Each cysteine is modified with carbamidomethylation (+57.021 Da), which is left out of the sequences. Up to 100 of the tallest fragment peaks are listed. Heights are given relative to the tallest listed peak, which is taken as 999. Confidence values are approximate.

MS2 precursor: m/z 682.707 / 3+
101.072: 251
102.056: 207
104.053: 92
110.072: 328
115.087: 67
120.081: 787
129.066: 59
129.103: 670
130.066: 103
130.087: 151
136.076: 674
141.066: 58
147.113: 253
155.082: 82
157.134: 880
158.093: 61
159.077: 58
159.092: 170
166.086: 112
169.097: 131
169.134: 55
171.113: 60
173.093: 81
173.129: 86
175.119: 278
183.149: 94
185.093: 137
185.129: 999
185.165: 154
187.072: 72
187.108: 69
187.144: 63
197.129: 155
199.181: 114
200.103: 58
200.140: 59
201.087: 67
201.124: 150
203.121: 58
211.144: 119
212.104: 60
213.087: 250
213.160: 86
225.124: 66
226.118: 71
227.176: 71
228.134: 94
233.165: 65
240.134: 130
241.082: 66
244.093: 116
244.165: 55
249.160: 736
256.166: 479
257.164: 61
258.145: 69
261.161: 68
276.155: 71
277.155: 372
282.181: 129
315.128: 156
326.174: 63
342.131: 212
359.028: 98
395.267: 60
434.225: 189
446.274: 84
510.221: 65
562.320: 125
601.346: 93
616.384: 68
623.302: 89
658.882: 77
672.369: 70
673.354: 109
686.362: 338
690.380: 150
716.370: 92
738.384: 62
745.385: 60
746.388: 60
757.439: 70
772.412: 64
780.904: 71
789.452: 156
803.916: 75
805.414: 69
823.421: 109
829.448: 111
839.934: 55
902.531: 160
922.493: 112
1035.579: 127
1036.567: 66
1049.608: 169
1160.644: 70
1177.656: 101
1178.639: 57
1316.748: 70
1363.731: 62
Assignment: LAALADQWQFLVQKSAEK
Reliability: 99%
Mods: none; Molecular formula: C94H148N24O27; Theoretical neutral mass: 2045.0946 Da; Intensity explained: 43%; Protein match: Spectrin alpha chain, non-erythrocytic 1 (SPTAN1, Q13813); Position in protein: 1633-1650; Residues the ladder does not order: L1-A2, L4-A5, D6-Q7, S15-A16
Ions assigned: 147.113 (y1), 276.155 (y2), 434.225 (y4), 562.320 (y5), 690.380 (y6), 789.452 (y7), 902.531 (y8), 1049.608 (y9), 1177.656 (y10), 1363.731 (y11), 803.916 (y13(2+)), 185.129 (b2), 256.166 (b3), 129.103 (y1-18), 130.087 (y1-17), 258.145 (y2-18), 672.369 (y6-18), 673.354 (y6-17), 922.493 (y16-18(2+)), 157.134 (a2), 315.128 (internal-ADQ), 101.072 (immonium Q), 102.056 (immonium E), 120.081 (immonium F), 159.092 (immonium W)

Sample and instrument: The sample analysed here came from Homo sapiens. The sample: material: peripheral blood mononuclear cells; treatment: untreated control; extract: nuclear proteins; method: Q Exactive LC-MS/MS. The proteins were cleaved with trypsin. Fragment ions were generated by HCD.